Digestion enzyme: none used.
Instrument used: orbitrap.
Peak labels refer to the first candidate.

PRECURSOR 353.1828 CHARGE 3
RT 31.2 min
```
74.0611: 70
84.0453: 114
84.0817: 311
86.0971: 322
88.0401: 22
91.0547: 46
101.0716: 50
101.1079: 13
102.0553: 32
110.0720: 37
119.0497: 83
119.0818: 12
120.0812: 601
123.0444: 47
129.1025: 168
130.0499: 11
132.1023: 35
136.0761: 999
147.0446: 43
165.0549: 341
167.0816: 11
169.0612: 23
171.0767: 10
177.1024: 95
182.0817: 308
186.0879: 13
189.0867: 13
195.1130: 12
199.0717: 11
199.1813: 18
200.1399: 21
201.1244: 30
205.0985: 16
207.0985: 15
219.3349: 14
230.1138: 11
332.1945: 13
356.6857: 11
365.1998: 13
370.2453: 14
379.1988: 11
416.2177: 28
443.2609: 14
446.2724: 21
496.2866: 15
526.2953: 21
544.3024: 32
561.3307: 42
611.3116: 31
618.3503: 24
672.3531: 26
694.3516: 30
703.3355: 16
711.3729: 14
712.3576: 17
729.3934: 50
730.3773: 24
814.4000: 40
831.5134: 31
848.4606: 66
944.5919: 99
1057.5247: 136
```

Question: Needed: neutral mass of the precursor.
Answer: 1056.527 Da, where the mass equals 3 times (m/z − 1.00728).

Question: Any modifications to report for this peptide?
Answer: No reportable modification.

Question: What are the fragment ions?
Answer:
74.0611: immonium T
84.0453: immonium Q-NH3
84.0817: immonium K-NH3
88.0401: immonium D
101.0716: immonium Q
101.1079: a1
120.0812: immonium F
136.0761: immonium Y
177.1024: internal GF-CO
182.0817: y1
186.0879: internal QG
200.1399: b2
205.0985: internal GF
230.1138: internal TQ
356.6857: b7-NH3^2
365.1998: b7^2
416.2177: internal AKDT
443.2609: b4
526.2953: b5-H2O
544.3024: b5
711.3729: b7-H2O
712.3576: b7-NH3
729.3934: b7

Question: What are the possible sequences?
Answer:
- KAKDTQGFY | firm, 99%

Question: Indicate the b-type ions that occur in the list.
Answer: b2, b4, b5 and b7.